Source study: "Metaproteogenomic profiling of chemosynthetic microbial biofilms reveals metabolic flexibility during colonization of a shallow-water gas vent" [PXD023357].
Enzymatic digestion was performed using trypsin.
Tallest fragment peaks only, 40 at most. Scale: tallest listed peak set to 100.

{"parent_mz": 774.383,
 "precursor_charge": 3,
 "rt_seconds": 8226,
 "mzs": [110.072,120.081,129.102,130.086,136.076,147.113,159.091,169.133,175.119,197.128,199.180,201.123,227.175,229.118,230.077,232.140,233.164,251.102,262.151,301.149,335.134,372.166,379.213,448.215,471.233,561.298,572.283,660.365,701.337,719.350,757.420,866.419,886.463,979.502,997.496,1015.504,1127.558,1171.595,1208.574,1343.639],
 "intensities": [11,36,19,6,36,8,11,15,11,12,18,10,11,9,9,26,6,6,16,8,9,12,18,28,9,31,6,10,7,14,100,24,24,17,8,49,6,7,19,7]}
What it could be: {"YAHVTFFLNGGVEEPVIGESR": "tentative", "YAHVTFFLNGGVEEPVLGESR": "tentative"}
These differ only by I and L, which have the same mass.
Observed mass: 2320.127 Da
Peak identities, assuming the first: 110.07 Imm-H | 120.08 Imm-F | 136.08 Imm-Y | 169.13 internal PV-CO | 175.12 y1 | 197.13 internal PV | 201.12 internal VT | 229.12 internal VE | 262.15 y2 | 372.17 b3 | 379.21 y7++ | 448.22 y4 | 471.23 b4 | 561.30 y5 | 572.28 b5 | 660.37 y6 | 701.34 b6-H2O | 719.35 b6 | 757.42 y7 | 866.42 b7 | 886.46 y8 | 979.50 b8 | 997.50 y9-H2O | 1015.50 y9 | 1171.60 y11